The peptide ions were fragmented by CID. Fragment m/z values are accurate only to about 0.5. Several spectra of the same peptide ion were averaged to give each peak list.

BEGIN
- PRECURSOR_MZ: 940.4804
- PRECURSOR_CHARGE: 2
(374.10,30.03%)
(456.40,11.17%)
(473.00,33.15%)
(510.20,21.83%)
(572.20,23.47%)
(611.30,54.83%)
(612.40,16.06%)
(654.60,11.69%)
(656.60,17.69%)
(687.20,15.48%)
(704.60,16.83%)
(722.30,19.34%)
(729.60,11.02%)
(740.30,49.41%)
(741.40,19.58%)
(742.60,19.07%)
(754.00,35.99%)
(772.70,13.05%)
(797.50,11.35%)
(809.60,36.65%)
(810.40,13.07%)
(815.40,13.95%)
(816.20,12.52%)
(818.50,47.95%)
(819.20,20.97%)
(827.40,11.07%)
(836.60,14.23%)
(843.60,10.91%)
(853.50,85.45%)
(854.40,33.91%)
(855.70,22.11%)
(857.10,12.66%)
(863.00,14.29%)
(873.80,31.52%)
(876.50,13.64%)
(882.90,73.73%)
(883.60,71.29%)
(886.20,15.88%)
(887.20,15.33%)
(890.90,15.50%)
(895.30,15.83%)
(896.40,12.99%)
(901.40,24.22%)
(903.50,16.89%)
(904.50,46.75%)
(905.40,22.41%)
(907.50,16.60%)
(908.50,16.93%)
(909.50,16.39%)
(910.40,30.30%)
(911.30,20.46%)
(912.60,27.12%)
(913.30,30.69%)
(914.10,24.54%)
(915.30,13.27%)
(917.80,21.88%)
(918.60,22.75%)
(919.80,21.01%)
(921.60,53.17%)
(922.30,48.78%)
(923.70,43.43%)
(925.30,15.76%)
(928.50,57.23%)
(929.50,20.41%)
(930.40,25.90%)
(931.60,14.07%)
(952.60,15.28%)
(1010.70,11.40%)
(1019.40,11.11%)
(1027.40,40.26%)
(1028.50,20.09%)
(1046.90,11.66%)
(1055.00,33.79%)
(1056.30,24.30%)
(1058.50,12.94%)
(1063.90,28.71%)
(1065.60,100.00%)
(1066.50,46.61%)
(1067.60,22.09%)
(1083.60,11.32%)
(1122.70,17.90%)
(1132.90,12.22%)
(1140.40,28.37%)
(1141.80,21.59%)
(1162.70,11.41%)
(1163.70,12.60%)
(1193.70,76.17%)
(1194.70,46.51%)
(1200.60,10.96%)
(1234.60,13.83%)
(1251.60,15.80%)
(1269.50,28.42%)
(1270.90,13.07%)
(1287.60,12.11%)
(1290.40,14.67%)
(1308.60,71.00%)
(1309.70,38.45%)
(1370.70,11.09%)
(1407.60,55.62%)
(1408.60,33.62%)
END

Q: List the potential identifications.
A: DEEVVDKIVLETSFEK 0.99

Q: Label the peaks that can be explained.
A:
* 374.10 = b3
* 473.00 = b4
* 510.20 = y4
* 572.20 = b5
* 611.30 = y5
* 612.40 = y5 isotope
* 687.20 = b6
* 704.60 = y12++
* 722.30 = y6-H2O
* 740.30 = y6
* 741.40 = y6 isotope
* 754.00 = y13++
* 815.40 = b7
* 818.50 = y14++
* 853.50 = y7
* 854.40 = y7 isotope
* 882.90 = y15++
* 910.40 = b8-H2O
* 911.30 = b8-H2O isotope
* 928.50 = b8
* 929.50 = b8 isotope
* 952.60 = y8
* 1027.40 = b9
* 1028.50 = b9 isotope
* 1065.60 = y9
* 1066.50 = y9 isotope
* 1140.40 = b10
* 1193.70 = y10
* 1194.70 = y10 isotope
* 1251.60 = b11-H2O
* 1269.50 = b11
* 1308.60 = y11
* 1309.70 = y11 isotope
* 1370.70 = b12
* 1407.60 = y12
* 1408.60 = y12 isotope

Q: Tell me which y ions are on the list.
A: y4, y5, y6, y7, y8, y9, y10, y11, y12, y13, y14 and y15.

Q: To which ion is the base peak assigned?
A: m/z: 1065.60 | Ion: y9 | Description: the last 9 residues (IVLETSFEK), charge 1+